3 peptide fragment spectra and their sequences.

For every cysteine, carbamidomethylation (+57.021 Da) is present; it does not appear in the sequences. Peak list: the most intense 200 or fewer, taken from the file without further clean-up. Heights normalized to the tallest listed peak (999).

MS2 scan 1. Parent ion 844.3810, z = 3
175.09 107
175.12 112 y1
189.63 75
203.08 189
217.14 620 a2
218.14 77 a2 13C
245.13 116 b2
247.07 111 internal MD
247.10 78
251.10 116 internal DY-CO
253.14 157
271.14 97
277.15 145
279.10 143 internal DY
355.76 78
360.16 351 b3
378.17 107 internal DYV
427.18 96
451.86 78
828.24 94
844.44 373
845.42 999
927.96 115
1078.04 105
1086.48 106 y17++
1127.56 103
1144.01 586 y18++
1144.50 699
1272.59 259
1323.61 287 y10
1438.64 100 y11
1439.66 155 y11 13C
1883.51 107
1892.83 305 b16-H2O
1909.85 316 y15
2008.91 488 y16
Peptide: IMDYVQEDVDSMNKELEMWR - probable, 90%
PTMs: none; Error: +1.3 ppm; Protein match: TRAF3-interacting protein 1 (NEMVEDRAFT_v1g163923, A7RXQ3); Organism: Nematostella vectensis; Stretches of unproven order: I1-M2, Q6-V9, S11-W19

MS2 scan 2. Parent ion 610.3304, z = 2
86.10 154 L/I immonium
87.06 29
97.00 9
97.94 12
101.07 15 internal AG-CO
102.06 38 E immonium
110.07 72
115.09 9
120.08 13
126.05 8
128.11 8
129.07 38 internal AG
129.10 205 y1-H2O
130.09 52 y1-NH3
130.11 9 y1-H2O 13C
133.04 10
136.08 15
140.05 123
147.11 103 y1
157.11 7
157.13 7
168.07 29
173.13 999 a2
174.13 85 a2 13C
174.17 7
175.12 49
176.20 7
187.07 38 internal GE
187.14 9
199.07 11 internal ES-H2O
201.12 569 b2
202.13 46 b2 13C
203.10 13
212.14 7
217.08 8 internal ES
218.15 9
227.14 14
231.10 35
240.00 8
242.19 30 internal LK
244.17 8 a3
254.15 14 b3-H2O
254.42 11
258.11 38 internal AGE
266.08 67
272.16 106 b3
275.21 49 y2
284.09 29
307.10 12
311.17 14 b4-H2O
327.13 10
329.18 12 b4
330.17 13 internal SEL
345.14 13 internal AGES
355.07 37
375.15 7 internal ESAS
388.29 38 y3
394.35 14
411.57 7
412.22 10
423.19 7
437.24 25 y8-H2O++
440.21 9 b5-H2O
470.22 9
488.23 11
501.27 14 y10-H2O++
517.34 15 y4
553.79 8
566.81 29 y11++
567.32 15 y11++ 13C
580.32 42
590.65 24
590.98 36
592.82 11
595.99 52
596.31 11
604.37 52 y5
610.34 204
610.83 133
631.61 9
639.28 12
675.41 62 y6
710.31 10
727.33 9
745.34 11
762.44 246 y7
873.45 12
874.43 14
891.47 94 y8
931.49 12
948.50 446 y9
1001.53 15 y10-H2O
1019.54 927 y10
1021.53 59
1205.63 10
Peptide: SLAGESASELKK - confident, 99%
PTMs: none; Error: +0.5 ppm; Stretches of unproven order: none

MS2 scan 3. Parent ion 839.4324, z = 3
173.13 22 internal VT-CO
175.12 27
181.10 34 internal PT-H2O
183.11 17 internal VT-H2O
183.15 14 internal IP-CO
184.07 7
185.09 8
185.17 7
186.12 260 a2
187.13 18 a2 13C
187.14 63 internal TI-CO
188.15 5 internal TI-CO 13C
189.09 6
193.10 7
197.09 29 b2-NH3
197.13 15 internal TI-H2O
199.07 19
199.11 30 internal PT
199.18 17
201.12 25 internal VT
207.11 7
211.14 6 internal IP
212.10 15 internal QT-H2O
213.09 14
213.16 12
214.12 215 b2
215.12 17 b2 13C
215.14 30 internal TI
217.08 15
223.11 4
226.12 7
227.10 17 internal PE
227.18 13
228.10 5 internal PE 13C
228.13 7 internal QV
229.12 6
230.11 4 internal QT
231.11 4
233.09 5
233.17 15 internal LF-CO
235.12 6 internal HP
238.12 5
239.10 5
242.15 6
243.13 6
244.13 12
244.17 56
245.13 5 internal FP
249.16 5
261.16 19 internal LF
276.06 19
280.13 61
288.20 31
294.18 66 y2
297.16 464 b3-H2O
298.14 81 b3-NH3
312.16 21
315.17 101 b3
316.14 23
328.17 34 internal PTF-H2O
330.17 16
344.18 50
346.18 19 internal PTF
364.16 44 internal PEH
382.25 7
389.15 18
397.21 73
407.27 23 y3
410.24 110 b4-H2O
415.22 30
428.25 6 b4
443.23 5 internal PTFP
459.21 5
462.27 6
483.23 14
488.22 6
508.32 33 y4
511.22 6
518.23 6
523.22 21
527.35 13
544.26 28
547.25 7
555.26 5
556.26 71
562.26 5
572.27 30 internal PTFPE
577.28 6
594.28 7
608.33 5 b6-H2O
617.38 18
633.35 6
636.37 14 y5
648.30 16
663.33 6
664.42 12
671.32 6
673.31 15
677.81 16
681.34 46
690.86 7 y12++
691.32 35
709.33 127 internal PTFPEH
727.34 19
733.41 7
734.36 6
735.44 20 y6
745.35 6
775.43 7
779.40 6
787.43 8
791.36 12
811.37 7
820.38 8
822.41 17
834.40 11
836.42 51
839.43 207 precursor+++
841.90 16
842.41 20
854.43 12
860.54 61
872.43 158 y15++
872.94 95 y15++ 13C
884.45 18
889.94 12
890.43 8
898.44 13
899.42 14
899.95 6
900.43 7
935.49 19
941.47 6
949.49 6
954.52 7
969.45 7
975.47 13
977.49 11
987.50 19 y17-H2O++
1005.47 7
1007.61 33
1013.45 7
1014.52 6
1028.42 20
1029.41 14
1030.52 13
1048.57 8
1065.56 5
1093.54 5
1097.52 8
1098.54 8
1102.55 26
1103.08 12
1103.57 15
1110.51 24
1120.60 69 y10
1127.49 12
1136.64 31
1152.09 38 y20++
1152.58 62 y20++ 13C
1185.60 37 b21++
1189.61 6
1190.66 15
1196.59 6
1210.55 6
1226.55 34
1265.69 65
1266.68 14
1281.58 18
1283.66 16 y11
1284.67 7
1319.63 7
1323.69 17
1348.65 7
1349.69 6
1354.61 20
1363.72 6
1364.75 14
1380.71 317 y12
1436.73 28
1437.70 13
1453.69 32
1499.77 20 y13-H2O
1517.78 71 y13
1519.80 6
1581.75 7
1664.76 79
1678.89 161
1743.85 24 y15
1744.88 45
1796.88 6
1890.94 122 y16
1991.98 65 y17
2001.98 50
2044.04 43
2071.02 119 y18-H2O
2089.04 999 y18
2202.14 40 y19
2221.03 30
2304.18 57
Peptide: NVTIPTFPEHPYGAEQVQTLFK - confident, 99%
PTMs: none; Error: +0.3 ppm; Protein match: Insulin-degrading enzyme (NEMVEDRAFT_v1g230057, A7SEX7); Organism: Nematostella vectensis; Stretches of unproven order: N1-V2, P8-E9, G13-Q16

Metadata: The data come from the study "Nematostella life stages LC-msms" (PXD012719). This sample is of Nematostella vectensis origin. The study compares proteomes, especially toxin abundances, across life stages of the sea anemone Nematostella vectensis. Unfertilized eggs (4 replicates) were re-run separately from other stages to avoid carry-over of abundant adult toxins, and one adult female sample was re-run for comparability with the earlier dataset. Digestion was done with trypsin. The peptides were measured on Q Exactive. Fragment peaks have been charge-reduced to 1+ wherever their charge could be determined.